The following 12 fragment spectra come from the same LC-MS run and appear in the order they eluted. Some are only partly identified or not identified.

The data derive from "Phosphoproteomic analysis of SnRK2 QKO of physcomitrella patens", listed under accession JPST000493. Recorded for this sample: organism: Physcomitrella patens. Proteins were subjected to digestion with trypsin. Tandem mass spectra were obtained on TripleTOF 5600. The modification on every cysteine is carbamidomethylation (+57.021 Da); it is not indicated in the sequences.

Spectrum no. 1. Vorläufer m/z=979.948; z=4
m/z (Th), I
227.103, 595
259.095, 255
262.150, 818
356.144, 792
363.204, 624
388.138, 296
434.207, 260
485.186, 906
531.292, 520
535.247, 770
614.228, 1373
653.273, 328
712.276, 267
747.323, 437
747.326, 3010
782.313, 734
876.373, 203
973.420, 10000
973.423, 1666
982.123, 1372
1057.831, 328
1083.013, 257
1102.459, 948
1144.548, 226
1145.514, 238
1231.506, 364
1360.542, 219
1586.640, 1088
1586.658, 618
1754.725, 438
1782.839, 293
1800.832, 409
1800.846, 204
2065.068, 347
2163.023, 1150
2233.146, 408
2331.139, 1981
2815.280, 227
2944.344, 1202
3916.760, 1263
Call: AAS[+79.9663]PATSKPEPKPVEETPPPAPAPEEEEPEPDTGDSR (0.45); else AASPATSKPEPKPVEET[+79.9663]PPPAPAPEEEEPEPDTGDSR (0.20); else AASPATS[+79.9663]KPEPKPVEETPPPAPAPEEEEPEPDTGDSR (0.15); else AASPAT[+79.9663]SKPEPKPVEETPPPAPAPEEEEPEPDTGDSR (0.10)
These differ only in where the modification sits.
Peak assignments for the first candidate:
227.103 → internal-PE
262.150 → y2
356.144 → internal-PEE
363.204 → internal-PPPA
434.207 → y4
485.186 → internal-PEEE
531.292 → internal-PPPAPA
535.247 → y5
614.228 → internal-PEEEE
653.273 → internal-PAPEEE
747.326 → y7
876.373 → y8
973.423 → y9
982.123 → b28³⁺
1102.459 → y10
1231.506 → y11
1360.542 → y12
1586.640 → y14
1754.725 → y16
1782.839 → b17-H2O
1800.846 → b17
2065.068 → b21-H3PO4
2163.023 → b21
2233.146 → b23-H3PO4
2331.139 → b23
2815.280 → b27
2944.344 → b28
3916.760 → prec

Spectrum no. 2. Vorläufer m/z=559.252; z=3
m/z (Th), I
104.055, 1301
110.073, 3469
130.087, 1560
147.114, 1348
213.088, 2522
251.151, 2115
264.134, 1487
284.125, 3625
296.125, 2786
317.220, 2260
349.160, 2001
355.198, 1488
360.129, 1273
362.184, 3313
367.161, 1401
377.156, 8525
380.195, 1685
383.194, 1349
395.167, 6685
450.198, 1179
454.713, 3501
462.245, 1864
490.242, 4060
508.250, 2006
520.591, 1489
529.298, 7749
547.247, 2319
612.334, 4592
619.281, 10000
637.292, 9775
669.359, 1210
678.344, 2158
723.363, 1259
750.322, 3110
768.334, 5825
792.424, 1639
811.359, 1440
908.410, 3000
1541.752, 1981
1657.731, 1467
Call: EQHLEMPTT[+79.9663]PDAVK (0.95)
Formula: C68H111N18O27PS
Intensity explained: 78%
Peak assignments:
104.055 → M immonium
110.073 → H immonium
130.087 → y1-NH3
147.114 → y1
213.088 → internal-PD
251.151 → internal-HL
284.125 → internal-PDA
317.220 → y3
362.184 → internal-HLE-H2O
377.156 → b3-H2O
380.195 → internal-HLE
383.194 → internal-PDAV
395.167 → b3
454.713 → y8²⁺
490.242 → b4-H2O
508.250 → b4
529.298 → y5
612.334 → y6-H3PO4
619.281 → b5-H2O
637.292 → b5
750.322 → b6-H2O
768.334 → b6
811.359 → y7
908.410 → y8

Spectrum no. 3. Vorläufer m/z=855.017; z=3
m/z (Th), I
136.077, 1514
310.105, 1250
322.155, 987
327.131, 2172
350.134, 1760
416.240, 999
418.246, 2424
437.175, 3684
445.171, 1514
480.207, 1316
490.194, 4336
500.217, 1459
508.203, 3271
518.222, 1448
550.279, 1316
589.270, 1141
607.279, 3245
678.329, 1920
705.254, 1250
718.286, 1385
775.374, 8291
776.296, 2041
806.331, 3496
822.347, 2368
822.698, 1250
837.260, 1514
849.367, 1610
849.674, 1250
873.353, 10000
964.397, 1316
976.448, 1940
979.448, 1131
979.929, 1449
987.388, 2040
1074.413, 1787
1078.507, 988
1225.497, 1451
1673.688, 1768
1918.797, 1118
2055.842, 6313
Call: GEYSAPGFTDAEYTSNPAGGS[+79.9663]YNK (0.90)
Formula: C108H152N27O44P
Intensity explained: 69%
Peak assignments:
136.077 → Y immonium
350.134 → b3
437.175 → b4
480.207 → a5
490.194 → b5-H2O
508.203 → b5
518.222 → internal-PGFTD
607.279 → y6-H3PO4
678.329 → y7-H3PO4
705.254 → y6
775.374 → y8-H3PO4
776.296 → y7
822.347 → prec-H3PO4³⁺
873.353 → y8
976.448 → y10-H3PO4
979.448 → y19-H3PO4²⁺
987.388 → y9
1074.413 → y10
1225.497 → b12
1673.688 → b16-NH3
2055.842 → y19

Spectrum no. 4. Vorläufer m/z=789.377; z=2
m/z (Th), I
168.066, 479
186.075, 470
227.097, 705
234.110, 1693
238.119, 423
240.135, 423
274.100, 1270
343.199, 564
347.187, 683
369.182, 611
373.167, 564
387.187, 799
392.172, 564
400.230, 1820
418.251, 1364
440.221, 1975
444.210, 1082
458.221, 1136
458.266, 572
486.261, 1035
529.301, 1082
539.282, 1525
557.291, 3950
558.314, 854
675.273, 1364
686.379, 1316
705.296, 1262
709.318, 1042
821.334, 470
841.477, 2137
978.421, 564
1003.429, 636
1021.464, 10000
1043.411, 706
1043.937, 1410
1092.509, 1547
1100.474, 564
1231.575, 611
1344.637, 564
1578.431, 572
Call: VSADIAPGT[+79.9663]PEILTN (0.90)
Formula: C65H109N16O27P
Intensity explained: 53%
Peak assignments:
234.110 → y2
240.135 → b3-H2O
347.187 → y3
373.167 → b4
387.187 → internal-SADI
458.266 → a5
486.261 → b5
529.301 → a6
539.282 → b6-H2O
557.291 → b6
686.379 → y6
1021.464 → y9
1092.509 → y10
1100.474 → b11-H2O
1231.575 → b12
1344.637 → b13

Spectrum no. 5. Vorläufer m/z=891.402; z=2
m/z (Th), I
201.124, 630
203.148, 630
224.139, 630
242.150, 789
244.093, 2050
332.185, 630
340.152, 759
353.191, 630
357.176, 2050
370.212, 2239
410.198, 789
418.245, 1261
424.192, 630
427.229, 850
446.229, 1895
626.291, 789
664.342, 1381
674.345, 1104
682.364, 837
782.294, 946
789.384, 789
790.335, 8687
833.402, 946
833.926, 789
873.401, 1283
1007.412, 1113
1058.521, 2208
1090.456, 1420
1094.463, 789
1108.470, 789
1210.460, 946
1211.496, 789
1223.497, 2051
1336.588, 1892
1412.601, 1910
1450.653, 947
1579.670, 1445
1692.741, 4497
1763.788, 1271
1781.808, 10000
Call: QLQGPGTSS[+79.9663]ATDLNELA (0.45); else QLQGPGTS[+79.9663]SATDLNELA (0.45); else QLQGPGT[+79.9663]SSATDLNELA (0.05)
These differ only in where the modification sits.
Peak assignments for the first candidate:
224.139 → b2-H2O
242.150 → b2
332.185 → y3
357.176 → internal-LNE
370.212 → b3
410.198 → b4-NH3
427.229 → b4
446.229 → y4
664.342 → b7-H2O
674.345 → y6
682.364 → b7
1007.412 → b10
1090.456 → b11-H2O
1108.470 → b11
1223.497 → b12
1336.588 → b13
1412.601 → y14
1579.670 → b15
1692.741 → b16
1781.808 → prec

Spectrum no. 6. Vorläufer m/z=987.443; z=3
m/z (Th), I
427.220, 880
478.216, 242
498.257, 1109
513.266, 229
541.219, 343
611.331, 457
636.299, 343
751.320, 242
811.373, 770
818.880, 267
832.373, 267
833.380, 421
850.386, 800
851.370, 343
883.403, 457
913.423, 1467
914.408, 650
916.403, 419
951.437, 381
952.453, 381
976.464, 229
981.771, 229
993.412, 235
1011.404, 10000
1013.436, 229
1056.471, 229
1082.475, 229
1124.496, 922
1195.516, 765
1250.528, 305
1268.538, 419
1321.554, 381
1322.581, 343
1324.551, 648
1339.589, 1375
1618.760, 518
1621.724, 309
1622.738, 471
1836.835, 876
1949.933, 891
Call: VYNTSADVTMDAAPTVEAIPSTDAS[+79.9663]PEK (0.85)
Formula: C122H195N30O51PS
Intensity explained: 79%
Peak assignments:
513.266 → y5-H3PO4
636.299 → b6
751.320 → b7
811.373 → y15²⁺
832.373 → b8-H2O
833.380 → b8-NH3
850.386 → b8
913.423 → y9-H3PO4
951.437 → b9
981.771 → prec-NH3³⁺
993.412 → y9-H2O
1011.404 → y9
1082.475 → b10
1124.496 → y10
1195.516 → y11
1250.528 → b12-H2O
1268.538 → b12
1321.554 → b13-H2O
1322.581 → b13-NH3
1324.551 → y12
1339.589 → b13
1618.760 → b16-H2O
1621.724 → y15
1622.738 → y15 M+1
1836.835 → b18
1949.933 → b19

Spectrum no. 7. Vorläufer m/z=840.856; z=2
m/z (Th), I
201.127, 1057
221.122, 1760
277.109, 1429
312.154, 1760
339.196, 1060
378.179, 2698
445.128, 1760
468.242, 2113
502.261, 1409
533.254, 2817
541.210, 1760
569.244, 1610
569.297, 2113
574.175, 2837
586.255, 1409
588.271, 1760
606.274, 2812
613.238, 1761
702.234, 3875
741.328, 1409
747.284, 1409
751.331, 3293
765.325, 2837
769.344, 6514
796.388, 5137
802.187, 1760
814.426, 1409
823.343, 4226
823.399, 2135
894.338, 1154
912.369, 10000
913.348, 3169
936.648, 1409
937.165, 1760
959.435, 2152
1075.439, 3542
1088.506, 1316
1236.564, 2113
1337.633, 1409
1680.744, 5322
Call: EVTFEYPIQETS[+79.9663]SA (0.45); else EVTFEYPIQETSS[+79.9663]A (0.40)
These differ only in where the modification sits.
Peak assignments for the first candidate:
201.127 → a2
312.154 → b3-H2O
445.128 → y4
468.242 → internal-PIQE
574.175 → y5
588.271 → b5-H2O
606.274 → b5
702.234 → y6
751.331 → b6-H2O
769.344 → b6
912.369 → y8
1075.439 → y9
1236.564 → b10
1337.633 → b11

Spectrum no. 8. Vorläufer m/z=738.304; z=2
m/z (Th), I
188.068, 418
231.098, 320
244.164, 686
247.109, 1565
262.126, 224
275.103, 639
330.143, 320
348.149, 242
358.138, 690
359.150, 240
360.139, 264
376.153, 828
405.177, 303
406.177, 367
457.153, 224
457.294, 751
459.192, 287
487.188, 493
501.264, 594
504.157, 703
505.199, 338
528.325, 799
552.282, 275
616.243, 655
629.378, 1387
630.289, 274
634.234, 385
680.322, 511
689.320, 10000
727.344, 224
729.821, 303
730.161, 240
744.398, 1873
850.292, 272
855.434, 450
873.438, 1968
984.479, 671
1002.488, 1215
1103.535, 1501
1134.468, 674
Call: [+42.0106]-S[+79.9663]YTEEDTAGRPK (0.98)
Formula: C58H91N16O27P
Intensity explained: 72%
Peak assignments:
231.098 → internal-TE
244.164 → y2
275.103 → b2-H3PO4
360.139 → internal-TEE
376.153 → b3-H3PO4
457.294 → y4
505.199 → b4-H3PO4
528.325 → y5
629.378 → y6
634.234 → b5-H3PO4
689.320 → prec-H3PO4²⁺
744.398 → y7
855.434 → y8-H2O
873.438 → y8
984.479 → y9-H2O
1002.488 → y9
1103.535 → y10
1134.468 → b10-H3PO4

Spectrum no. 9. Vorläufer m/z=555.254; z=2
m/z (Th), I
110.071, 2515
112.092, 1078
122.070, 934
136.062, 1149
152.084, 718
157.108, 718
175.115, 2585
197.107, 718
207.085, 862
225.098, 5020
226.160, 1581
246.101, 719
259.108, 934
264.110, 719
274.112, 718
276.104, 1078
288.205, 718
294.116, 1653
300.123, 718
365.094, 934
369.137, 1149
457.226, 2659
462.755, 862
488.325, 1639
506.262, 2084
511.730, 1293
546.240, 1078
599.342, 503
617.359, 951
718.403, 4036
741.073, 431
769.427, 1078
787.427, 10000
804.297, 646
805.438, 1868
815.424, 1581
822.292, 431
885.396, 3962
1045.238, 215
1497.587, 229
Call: SHS[+79.9663]TESLLR (0.98)
Formula: C42H73N14O19P
Intensity explained: 67%
Peak assignments:
110.071 → H immonium
157.108 → y1-H2O
175.115 → y1
197.107 → a2
207.085 → b2-H2O
225.098 → b2
288.205 → y2
294.116 → b3-H3PO4
462.755 → y8-H3PO4²⁺
488.325 → y4
506.262 → prec-H3PO4²⁺
511.730 → y8²⁺
546.240 → prec-H2O²⁺
599.342 → y5-H2O
617.359 → y5
718.403 → y6
787.427 → y7-H3PO4
804.297 → b7-H2O
822.292 → b7
885.396 → y7

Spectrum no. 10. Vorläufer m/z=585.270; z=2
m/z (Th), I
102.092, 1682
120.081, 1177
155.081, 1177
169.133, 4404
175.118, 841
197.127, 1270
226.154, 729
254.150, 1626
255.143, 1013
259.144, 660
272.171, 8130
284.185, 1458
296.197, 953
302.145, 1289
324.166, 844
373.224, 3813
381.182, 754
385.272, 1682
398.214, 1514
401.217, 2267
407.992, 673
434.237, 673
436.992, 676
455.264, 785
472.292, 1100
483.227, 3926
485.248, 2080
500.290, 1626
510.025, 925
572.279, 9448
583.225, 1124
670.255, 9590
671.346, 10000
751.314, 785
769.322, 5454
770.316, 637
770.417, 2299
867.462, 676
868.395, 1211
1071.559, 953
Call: FGPVVSSGS[+79.9663]PR (0.98)
Formula: C48H77N14O18P
Intensity explained: 86%
Peak assignments:
120.081 → F immonium
155.081 → internal-GP
169.133 → internal-PV-CO
175.118 → y1
197.127 → internal-PV
254.150 → internal-GPV
255.143 → y2-NH3
272.171 → y2
296.197 → internal-PVV
302.145 → b3
373.224 → a4
398.214 → y4-H3PO4
401.217 → b4
434.237 → y9-H3PO4²⁺
472.292 → a5
483.227 → y9²⁺
485.248 → y5-H3PO4
500.290 → b5
572.279 → y6-H3PO4
583.225 → y5
670.255 → y6
671.346 → y7-H3PO4
751.314 → y7-H2O
769.322 → y7
770.417 → y8-H3PO4
867.462 → y9-H3PO4
868.395 → y8

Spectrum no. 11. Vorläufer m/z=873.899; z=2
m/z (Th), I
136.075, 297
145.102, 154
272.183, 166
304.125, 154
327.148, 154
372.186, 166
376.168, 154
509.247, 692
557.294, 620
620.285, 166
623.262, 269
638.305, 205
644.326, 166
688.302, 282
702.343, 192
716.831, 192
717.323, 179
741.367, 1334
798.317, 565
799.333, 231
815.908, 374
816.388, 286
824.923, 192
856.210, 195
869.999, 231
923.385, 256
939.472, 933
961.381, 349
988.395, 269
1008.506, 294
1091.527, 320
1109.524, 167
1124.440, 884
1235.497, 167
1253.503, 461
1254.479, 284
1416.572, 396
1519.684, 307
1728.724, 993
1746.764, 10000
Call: AGVSGPATS[+79.9663]PTPSPGMPR (0.90); else AGVSGPAT[+79.9663]SPTPSPGMPR (0.05)
These differ only in where the modification sits.
Formula: C70H116N21O27PS
Intensity explained: 21%
Peak assignments for the first candidate:
372.186 → b5
557.294 → y5
644.326 → y6
688.302 → y13²⁺
716.831 → y14²⁺
741.367 → y7
824.923 → prec-H3PO4²⁺
939.472 → y9
988.395 → b11-H2O
1008.506 → y10-H3PO4
1109.524 → y11-H3PO4
1519.684 → y15

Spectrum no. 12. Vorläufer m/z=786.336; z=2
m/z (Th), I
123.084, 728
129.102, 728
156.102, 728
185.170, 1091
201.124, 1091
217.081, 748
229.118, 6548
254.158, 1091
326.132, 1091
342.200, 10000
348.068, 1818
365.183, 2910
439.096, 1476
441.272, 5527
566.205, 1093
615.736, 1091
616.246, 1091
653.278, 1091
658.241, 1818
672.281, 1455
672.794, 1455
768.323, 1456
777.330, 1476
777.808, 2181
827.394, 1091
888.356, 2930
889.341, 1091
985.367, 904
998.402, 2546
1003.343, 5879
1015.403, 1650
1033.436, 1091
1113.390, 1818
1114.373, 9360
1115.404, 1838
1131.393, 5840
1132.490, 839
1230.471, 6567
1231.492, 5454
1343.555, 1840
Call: DILVQDTECSS[+79.9663]PK (0.65); else DILVQDTECS[+79.9663]SPK (0.20)
These differ only in where the modification sits.
Peak assignments for the first candidate:
129.102 → y1-H2O
201.124 → a2
217.081 → internal-DT
229.118 → b2
342.200 → b3
441.272 → b4
566.205 → y9²⁺
615.736 → y10²⁺
672.281 → y11²⁺
777.330 → prec-H2O²⁺
1003.343 → y8
1033.436 → y9-H3PO4
1113.390 → y9-H2O
1114.373 → y9-NH3
1131.393 → y9
1132.490 → y10-H3PO4
1230.471 → y10
1343.555 → y11